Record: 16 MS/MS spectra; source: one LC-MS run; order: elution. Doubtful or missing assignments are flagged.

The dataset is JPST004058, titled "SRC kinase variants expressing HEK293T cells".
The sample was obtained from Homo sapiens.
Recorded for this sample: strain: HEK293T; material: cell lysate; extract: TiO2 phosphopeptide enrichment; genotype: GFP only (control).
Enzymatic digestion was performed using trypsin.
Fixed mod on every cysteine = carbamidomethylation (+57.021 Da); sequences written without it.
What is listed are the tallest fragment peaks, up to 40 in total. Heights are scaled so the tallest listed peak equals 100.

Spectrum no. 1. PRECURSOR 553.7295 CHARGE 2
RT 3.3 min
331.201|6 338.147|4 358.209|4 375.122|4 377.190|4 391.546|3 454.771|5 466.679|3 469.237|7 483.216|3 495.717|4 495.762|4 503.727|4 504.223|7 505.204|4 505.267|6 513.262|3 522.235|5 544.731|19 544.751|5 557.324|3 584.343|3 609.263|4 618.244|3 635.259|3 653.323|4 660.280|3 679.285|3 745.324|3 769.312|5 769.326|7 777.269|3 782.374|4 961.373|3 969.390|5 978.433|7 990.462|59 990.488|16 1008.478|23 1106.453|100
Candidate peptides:
#1 HAEPSSS[Phospho]PSK 95%
Molecular formula: C42H68N13O20P
Calculated monoisotopic mass: 1105.4441 Da
Explained intensity: 43%
Backbone bonds with an ion: 5 of 9
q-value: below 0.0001
Taxon: Homo sapiens
Order taken from the database: A2-E3, P4-S5, P8-K10
Peak identities:
ion	m/z
y3+	331.20
b3+	338.15
b5-H2O+	504.22
b5+	522.24
parent-H2O++	544.73
b6+	609.26
y7+	769.31
y9+	969.39
parent+	1106.45

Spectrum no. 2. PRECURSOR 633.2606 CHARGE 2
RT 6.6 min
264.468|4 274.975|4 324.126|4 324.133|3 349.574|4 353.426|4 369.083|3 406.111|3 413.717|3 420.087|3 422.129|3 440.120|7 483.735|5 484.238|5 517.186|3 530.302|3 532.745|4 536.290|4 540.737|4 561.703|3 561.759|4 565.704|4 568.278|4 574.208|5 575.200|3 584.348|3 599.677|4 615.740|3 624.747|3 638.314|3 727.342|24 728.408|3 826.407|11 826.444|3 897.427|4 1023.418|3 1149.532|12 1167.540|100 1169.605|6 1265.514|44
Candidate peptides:
#1 NSS[Phospho]AVEQDHAK 70%
#2 NS[Phospho]SAVEQDHAK 15%
Taxon: Homo sapiens
Peak identities, assuming the first:
ion	m/z
b3+	369.08
b4+	440.12
y9-H3PO4++	483.74
y9-H3PO4++ isotope	484.24
parent-NH3++	624.75
y6+	727.34
y7+	826.41
parent+	1265.51

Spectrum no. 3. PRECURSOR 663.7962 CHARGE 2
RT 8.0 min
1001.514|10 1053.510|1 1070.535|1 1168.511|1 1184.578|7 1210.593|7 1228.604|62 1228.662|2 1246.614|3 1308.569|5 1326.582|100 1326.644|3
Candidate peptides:
#1 GTS[Phospho]PSSSSRPQR 45%
Peak identities:
ion	m/z
y9+	1001.51
y10-H3PO4+	1070.54
y10+	1168.51
parent+	1326.58

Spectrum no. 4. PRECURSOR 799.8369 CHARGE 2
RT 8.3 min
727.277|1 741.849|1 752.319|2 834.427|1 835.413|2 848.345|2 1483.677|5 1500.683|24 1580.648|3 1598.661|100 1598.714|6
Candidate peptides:
#1 HS[Phospho]QAQSKPTT[Phospho]PEK 35%
#2 HSQAQS[Phospho]KPTT[Phospho]PEK 15%
#3 HS[Phospho]QAQSKPT[Phospho]TPEK 5%
Peak identities, assuming the first:
ion	m/z
y6+	752.32
parent+	1598.66

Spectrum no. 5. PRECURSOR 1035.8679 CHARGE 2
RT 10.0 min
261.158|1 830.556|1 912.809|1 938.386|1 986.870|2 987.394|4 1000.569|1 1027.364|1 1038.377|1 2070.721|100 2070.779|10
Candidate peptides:
#1 RS[Phospho]DVQEESEGS[Phospho]DTDDNK 10%
#2 RSDVQEES[Phospho]EGS[Phospho]DTDDNK 10%
#3 RS[Phospho]DVQEES[Phospho]EGSDTDDNK 10%
#4 RS[Phospho]DVQEESEGSDT[Phospho]DDNK 10%
Peak identities, assuming the first:
ion	m/z
y2+	261.16
parent-H3PO4++	986.87
parent-NH3++	1027.36
parent+	2070.72

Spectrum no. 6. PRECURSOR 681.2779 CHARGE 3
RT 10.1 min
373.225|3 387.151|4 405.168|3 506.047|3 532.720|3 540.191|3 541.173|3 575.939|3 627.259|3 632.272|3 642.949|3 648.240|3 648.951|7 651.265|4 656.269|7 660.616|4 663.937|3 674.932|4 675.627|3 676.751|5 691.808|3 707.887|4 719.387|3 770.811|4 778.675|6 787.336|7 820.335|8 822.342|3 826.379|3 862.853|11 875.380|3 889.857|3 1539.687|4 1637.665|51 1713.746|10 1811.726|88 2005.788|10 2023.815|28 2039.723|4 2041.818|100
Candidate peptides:
#1 TESSPSEASQHSM[Oxidation]QS[Phospho]PQK 80%
#2 TESSPSEASQHS[Phospho]M[Oxidation]QSPQK 5%
Taxon: Homo sapiens
Peak identities, assuming the first:
ion	m/z
b4-H2O+	387.15
b4+	405.17
y10++	627.26
y13++	770.81
y15++	862.85
y14-H3PO4+	1539.69
y14+	1637.67
y16-H3PO4+	1713.75
y16+	1811.73
parent+	2041.82

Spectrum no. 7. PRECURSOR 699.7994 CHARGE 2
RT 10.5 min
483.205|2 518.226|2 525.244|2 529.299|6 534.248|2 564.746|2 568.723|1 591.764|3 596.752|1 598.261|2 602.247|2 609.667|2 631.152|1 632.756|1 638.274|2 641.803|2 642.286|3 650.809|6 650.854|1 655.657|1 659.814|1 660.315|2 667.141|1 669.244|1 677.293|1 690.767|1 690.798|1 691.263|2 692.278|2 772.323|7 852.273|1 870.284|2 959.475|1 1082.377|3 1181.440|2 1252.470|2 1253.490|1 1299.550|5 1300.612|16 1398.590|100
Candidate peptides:
#1 DTDQRSS[Phospho]PDVAK 75%
#2 DTDQRS[Phospho]SPDVAK 25%
Taxon: Homo sapiens
Peak identities, assuming the first:
ion	m/z
y9-H2O++	525.24
y5+	529.30
y9++	534.25
y10++	591.76
b5-H2O+	598.26
y11++	642.29
parent-H3PO4++	650.81
parent-H2O++	690.80
b7-H3PO4+	772.32
b7-H2O+	852.27
b7+	870.28
b9+	1082.38
b10+	1181.44
b11+	1252.47
parent+	1398.59

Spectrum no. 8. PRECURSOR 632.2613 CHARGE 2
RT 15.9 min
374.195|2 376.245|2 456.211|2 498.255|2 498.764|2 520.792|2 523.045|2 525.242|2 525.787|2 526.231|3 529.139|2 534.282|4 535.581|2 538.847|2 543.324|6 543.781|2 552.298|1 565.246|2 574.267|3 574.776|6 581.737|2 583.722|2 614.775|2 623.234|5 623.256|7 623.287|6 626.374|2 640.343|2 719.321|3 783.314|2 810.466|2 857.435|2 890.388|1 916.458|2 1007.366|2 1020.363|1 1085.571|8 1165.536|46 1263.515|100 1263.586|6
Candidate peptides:
#1 TRS[Phospho]ES[Phospho]PASLR 25%
#2 T[Phospho]RSES[Phospho]PASLR 10%
#3 TRSES[Phospho]PAS[Phospho]LR 10%
#4 TRS[Phospho]ESPAS[Phospho]LR 5%
Peak identities, assuming the first:
ion	m/z
y5+	543.32
y9++	581.74
parent-H2O++	623.26
parent+	1263.52

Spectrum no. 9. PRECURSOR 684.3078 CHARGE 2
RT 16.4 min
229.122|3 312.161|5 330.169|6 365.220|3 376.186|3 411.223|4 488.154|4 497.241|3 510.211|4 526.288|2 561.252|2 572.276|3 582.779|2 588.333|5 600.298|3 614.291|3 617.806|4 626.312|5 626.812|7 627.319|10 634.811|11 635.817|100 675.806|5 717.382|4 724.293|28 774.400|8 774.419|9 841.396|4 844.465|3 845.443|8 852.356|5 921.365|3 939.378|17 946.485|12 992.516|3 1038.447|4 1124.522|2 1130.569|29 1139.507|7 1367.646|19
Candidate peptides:
#1 VETVSQPSES[Phospho]PK 75%
#2 VETVSQPS[Phospho]ESPK 15%
Taxon: Homo sapiens
Peak identities, assuming the first:
ion	m/z
b2+	229.12
b3-H2O+	312.16
b3+	330.17
b4-H2O+	411.22
y10-H2O++	561.25
b6-H2O+	626.31
parent-NH3++	675.81
y6+	724.29
y8-H3PO4+	841.40
y7+	852.36
y8-H2O+	921.37
y8+	939.38
y9+	1038.45
y10+	1139.51

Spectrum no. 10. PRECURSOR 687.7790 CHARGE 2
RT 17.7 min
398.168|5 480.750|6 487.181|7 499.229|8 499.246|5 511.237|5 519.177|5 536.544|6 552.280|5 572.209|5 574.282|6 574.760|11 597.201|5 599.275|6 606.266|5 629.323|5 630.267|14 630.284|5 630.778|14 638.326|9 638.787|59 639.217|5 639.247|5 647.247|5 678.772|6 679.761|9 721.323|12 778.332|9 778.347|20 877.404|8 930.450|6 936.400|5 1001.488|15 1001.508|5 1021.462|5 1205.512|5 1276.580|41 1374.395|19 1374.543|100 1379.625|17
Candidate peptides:
#1 WS[Phospho]SGVGGSGGGSSGR 85%
#2 WSS[Phospho]GVGGSGGGSSGR 5%
Molecular formula: C51H80N19O24P
Calculated monoisotopic mass: 1373.5361 Da
Explained intensity: 47%
Backbone bonds with an ion: 4 of 14
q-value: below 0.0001
Taxon: Homo sapiens
Order taken from the database: W1-S2, S3-G4, G7-R15
Peak identities, assuming the first:
ion	m/z
b5-H3PO4+	499.23
y13++	511.24
b5+	597.20
parent-H3PO4++	638.79
parent-H2O++	678.77
y9+	721.32
y10+	778.35
y11+	877.40
y13+	1021.46
parent+	1374.54

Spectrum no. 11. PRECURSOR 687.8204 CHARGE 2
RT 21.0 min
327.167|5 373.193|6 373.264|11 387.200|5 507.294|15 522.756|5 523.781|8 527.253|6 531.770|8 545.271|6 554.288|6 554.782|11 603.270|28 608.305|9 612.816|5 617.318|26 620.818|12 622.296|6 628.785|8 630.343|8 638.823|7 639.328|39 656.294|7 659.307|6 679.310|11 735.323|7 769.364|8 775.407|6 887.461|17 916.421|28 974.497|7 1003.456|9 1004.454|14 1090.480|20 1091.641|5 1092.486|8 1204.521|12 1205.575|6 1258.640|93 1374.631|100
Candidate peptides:
#1 GLNSSFETS[Phospho]PKK 75%
#2 GLNSSFET[Phospho]SPKK 20%
Taxon: Homo sapiens
Peak identities, assuming the first:
ion	m/z
y5-H2O+	622.30
parent-H3PO4++	638.82
y11++	659.31
parent-NH3++	679.31
b7+	735.32
y6+	769.36
y7+	916.42
y8+	1003.46
y9+	1090.48
y10+	1204.52
parent+	1374.63

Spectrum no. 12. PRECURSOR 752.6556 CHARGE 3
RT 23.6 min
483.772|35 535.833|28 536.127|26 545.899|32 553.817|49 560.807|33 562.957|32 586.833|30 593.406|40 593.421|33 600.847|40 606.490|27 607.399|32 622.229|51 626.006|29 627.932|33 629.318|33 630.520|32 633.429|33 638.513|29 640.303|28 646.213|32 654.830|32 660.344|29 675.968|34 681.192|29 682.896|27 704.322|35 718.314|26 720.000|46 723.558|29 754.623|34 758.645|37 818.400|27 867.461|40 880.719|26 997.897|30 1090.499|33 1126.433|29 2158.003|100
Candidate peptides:
#1 AVRPEVNTVASS[Phospho]DEVCDGDR 40%
#2 AVRPEVNTVAS[Phospho]SDEVCDGDR 20%
Peak identities, assuming the first:
ion	m/z
b9++	483.77
y5+	622.23
b13-H3PO4++	654.83
parent-H3PO4+++	720.00
b8+	867.46

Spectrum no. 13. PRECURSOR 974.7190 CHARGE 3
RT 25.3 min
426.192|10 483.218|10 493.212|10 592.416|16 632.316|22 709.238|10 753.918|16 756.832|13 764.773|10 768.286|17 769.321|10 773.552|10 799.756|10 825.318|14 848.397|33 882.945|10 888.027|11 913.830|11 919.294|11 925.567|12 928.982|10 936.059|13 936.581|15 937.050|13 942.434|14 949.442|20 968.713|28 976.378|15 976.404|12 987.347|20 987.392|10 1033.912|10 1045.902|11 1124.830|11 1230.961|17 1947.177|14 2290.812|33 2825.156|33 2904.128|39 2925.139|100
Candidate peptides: not identified

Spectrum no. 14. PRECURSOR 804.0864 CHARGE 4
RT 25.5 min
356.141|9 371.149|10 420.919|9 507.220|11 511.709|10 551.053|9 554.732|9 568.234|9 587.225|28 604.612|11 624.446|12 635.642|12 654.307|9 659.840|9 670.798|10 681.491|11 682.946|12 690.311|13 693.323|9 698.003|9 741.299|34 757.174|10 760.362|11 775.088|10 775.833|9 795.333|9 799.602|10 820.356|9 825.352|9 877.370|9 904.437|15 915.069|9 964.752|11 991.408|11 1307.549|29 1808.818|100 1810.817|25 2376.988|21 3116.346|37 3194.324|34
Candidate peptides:
#1 SHMSGSPGPGGS[Phospho]NTAPST[Phospho]PVIGGSDKPGMEEK 25%
#2 SHMSGSPGPGGS[Phospho]NTAPSTPVIGGS[Phospho]DKPGMEEK 20%
#3 SHMSGSPGPGGS[Phospho]NTAPS[Phospho]TPVIGGSDKPGMEEK 10%
Peak identities, assuming the first:
ion	m/z
b3+	356.14
b8++	371.15
b13-H3PO4++	568.23
b6+	587.23
y6+	690.31
b8+	741.30
b9-H2O+	820.36
b10-H2O+	877.37
b15-H3PO4+	1307.55
y17+	1808.82

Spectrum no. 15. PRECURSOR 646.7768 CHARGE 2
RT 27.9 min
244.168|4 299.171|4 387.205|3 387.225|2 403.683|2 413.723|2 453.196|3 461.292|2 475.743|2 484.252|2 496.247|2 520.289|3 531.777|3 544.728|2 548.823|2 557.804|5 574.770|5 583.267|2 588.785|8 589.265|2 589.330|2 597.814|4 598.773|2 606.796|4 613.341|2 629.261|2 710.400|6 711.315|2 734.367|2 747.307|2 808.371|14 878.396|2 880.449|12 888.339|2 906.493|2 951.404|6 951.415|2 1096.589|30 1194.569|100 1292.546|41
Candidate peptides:
#1 GFLS[Phospho]PGSRS[Phospho]PK 70%
#2 GFLS[Phospho]PGS[Phospho]RSPK 15%
Taxon: Homo sapiens
Peak identities, assuming the first:
ion	m/z
y2+	244.17
b4-H3PO4+	387.21
b5-H3PO4+	484.25
y9++	544.73
y6-H3PO4+	613.34
y7-H3PO4+	710.40
y6+	711.32
y7+	808.37
b9-H3PO4+	951.40
parent+	1292.55

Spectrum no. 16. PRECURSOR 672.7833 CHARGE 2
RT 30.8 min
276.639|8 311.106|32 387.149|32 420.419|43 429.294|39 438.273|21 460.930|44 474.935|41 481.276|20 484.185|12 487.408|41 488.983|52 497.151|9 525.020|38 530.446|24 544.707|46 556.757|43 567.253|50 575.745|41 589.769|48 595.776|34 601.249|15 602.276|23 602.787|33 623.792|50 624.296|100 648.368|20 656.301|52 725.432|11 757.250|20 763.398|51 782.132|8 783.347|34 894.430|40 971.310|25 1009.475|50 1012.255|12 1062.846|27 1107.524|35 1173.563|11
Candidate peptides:
#1 AS[Phospho]PDMDGYPALK 90%
Molecular formula: C55H86N13O22PS
Calculated monoisotopic mass: 1343.5469 Da
Explained intensity: 17%
Backbone bonds with an ion: 4 of 11
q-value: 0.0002
Taxon: Homo sapiens
Order taken from the database: A1-P3, G7-K12
Peak identities:
ion	m/z
b5-H3PO4+	484.19
parent-H3PO4++	623.79
y6+	648.37
y7+	763.40
y8+	894.43
y9+	1009.48